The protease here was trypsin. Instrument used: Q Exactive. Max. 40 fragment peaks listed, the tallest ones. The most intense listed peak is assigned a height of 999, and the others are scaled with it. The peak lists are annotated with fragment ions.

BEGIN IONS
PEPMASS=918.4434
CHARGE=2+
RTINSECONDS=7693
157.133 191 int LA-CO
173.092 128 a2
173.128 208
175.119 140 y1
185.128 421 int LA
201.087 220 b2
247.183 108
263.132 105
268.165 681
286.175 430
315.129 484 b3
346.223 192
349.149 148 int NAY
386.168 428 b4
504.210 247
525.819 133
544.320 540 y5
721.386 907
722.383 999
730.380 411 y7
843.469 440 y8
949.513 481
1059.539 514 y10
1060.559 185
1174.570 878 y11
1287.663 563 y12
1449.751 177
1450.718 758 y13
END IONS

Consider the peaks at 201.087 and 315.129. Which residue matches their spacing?
With a residue mass of 114.043, asparagine (N) matches the gap of 114.042.

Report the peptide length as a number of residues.
A total of 17 residues.

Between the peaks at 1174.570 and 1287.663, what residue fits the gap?
The peaks are 113.093 apart, matching leucine or isoleucine (L/I) with residue mass 113.084.

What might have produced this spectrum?
  AENAYLDSELADQAGLR - 0.99

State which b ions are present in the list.
b2, b3 and b4.